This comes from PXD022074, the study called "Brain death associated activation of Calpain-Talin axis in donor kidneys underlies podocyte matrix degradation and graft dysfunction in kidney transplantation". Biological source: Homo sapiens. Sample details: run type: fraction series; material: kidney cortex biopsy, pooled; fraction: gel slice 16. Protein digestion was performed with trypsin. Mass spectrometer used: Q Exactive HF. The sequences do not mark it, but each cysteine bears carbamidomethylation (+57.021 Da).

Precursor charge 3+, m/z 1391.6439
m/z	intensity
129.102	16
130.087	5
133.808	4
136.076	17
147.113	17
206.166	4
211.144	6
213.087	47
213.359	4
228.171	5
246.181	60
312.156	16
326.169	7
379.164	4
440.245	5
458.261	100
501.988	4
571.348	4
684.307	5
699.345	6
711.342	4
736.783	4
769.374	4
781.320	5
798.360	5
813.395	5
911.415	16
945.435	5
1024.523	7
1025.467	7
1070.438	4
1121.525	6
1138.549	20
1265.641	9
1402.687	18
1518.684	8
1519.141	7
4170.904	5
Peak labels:
129.102 y1-H2O
130.087 y1-NH3
136.076 imm Y
147.113 y1
211.144 b2
213.087 int(PD)
228.171 y2-H2O
246.181 y2
312.156 int(PDV)
326.169 b3
440.245 y4-H2O
458.261 y4
571.348 y5
699.345 int(PSTWNL)
911.415 b8
1024.523 b9
1121.525 b10-NH3
1138.549 b10
1265.641 y11
1402.687 y12
Likeliest peptide: IPDPSTWNLNPDASYVYYCANETVHGVEFDFIPDVK (prob. 0.90)
Modified residues: only the fixed ones; Matched intensity: 81%; From protein: Phosphoserine aminotransferase (PSAT1, Q9Y617); Residues: 134-169; Observed mass: 4171.910 Da